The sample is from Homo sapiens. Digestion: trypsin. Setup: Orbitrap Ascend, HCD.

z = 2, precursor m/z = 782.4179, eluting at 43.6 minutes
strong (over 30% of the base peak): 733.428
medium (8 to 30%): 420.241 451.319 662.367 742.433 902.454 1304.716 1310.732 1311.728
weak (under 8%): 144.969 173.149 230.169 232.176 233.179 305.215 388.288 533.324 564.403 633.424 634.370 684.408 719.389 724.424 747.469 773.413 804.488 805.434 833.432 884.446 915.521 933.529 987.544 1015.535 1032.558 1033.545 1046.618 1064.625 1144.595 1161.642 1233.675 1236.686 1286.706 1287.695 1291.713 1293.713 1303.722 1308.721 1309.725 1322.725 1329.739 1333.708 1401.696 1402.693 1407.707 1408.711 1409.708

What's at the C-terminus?
Residue: lysine (K).

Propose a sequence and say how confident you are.
[TMTpro]-DLEGNS[Phospho]LK[TMTpro]
Probability correct: 99%

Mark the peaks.
* 305.215 = whole tag
* 420.241 = b1
* 451.319 = y1
* 533.324 = b2
* 564.403 = y2
* 633.424 = y3-H3PO4
* 634.370 = a3
* 662.367 = b3
* 719.389 = b4
* 733.428 = precursor-H3PO4 2+
* 747.469 = y4-H3PO4
* 773.413 = precursor-H2O 2+
* 804.488 = y5-H3PO4
* 805.434 = a5
* 833.432 = b5
* 933.529 = y6-H3PO4
* 1015.535 = b7-H3PO4
* 1046.618 = y7-H3PO4
* 1144.595 = y7

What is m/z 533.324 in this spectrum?
The peak at m/z 533.324 belongs to b2, i.e. the first 2 residues (DL), charge 1+.

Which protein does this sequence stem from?
Protocadherin-19 (PCDH19, Q8TAB3), residues 898 to 905.

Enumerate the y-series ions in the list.
y1, y2 and y7.

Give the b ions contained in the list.
b1, b2, b3, b4 and b5.